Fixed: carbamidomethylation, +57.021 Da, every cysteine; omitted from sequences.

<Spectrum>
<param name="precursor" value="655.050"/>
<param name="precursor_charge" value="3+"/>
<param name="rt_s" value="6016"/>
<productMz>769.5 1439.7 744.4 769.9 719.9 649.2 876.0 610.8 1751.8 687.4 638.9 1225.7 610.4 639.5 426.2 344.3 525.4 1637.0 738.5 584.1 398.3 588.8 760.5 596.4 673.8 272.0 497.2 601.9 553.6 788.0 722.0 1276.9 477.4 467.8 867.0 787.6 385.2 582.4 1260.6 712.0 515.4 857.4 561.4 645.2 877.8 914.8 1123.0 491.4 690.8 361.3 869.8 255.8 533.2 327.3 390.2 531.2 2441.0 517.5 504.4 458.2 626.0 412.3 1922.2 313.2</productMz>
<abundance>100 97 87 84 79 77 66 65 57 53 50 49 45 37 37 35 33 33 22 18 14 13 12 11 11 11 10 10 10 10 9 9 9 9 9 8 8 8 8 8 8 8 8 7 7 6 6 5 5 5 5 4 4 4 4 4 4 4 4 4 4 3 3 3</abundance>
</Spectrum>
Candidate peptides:
* VLNVVGRPVDGLGPISQDK (confidence 0.99)
Molecular formula: C86H147N25O27 | Bonds covered: 13 of 18 | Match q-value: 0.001 | From protein: ATP synthase subunit beta (atpD, A0A975BXK7) | Position in protein: 95-113 | Species: Desulfonema magnum | Measured neutral mass: 1962.128 Da | Residues the ladder does not order: V1-L2, P8-V9, P14-I15, Q17-K19
Marked peaks: 327.3 is b3+, 344.3 is y6++, 390.2 is y3+, 398.3 is a4+, 426.2 is b4+, 458.2 is y9++, 467.8 is b9++, 477.4 is y4+, 515.4 is y10++, 525.4 is b5+ or b10++, 553.6 is b11++, 582.4 is b6+, 610.8 is b12++, 638.9 is b13++, 649.2 is parent-H2O+++, 687.4 is y6+, 719.9 is y14++, 738.5 is b7+, 744.4 is y7+, 760.5 is y15-H2O++, 769.5 is y15++, 787.6 is b16++, 857.4 is y8+, 867.0 is y17-H2O++, 876.0 is y17++, 1225.7 is y12+, 1276.9 is b13+, 1637.0 is y16+

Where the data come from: The sample under study is from Desulfonema magnum str. Montpellier. Experimental condition: material: cells; medium: propionate; extract: whole-cell lysate, in-solution tryptic digest (shotgun). Digestion of the proteins employed trypsin. Data were collected on Bruker Daltonics amaZon series. Fragment m/z values are accurate only to about 0.5.